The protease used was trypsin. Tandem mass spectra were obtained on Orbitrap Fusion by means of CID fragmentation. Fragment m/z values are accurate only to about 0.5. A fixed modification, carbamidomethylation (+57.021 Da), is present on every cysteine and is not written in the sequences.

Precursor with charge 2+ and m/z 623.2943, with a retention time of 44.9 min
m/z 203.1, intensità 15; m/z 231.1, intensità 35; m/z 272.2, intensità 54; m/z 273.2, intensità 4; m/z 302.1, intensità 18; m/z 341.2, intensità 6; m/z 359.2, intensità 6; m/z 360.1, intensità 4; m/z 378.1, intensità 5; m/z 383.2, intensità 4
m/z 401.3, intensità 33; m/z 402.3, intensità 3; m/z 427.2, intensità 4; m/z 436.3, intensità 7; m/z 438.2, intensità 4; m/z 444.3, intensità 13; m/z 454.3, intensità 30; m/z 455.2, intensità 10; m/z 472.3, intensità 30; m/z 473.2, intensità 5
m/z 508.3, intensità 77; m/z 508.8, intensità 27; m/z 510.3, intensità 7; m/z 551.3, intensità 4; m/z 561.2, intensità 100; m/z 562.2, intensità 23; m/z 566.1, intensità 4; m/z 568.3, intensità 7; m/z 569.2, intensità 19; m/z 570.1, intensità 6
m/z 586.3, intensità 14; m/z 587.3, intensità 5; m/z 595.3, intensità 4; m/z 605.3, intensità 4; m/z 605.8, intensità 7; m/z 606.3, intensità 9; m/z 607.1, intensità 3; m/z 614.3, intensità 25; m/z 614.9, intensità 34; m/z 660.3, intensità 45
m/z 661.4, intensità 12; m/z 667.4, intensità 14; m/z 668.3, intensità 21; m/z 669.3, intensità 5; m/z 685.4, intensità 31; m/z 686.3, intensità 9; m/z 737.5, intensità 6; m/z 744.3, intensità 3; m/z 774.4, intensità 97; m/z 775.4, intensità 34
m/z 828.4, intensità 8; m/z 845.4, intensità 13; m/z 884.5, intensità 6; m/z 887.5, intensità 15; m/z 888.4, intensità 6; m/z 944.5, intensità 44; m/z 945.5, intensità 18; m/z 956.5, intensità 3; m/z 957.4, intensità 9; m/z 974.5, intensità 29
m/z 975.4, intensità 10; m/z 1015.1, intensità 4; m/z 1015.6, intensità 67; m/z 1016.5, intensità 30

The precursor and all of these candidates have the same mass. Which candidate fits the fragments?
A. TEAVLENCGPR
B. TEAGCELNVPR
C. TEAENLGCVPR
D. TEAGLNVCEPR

Answer: D
Matches among the b and y ions: 10 for A, 11 for B, 8 for C and 18 for D.

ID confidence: near certain, 99%
Fragment assignments: 272.2 (y2), 401.3 (y3), 561.2 (y4), 660.3 (y5), 774.4 (y6), 887.5 (y7), 944.5 (y8), 1015.6 (y9), 508.3 (y9(2+)), 231.1 (b2), 302.1 (b3), 359.2 (b4), 472.3 (b5), 586.3 (b6), 685.4 (b7), 845.4 (b8), 974.5 (b9), 383.2 (y3-H2O), 341.2 (b4-H2O), 454.3 (b5-H2O), 568.3 (b6-H2O), 569.2 (b6-NH3), 667.4 (b7-H2O), 668.3 (b7-NH3), 828.4 (b8-NH3), 956.5 (b9-H2O), 957.4 (b9-NH3), 203.1 (a2), 444.3 (y7(2+) or a5), 614.3 (precursor-H2O(2+)), 402.3 (y3 isotope), 455.2 (b5-H2O isotope), 473.2 (b5 isotope), 562.2 (y4 isotope), 570.1 (b6-NH3 isotope), 587.3 (b6 isotope), 661.4 (y5 isotope), 669.3 (b7-NH3 isotope), 686.3 (b7 isotope), 775.4 (y6 isotope), 888.4 (y7 isotope), 945.5 (y8 isotope), 975.4 (b9 isotope), 1016.5 (y9 isotope)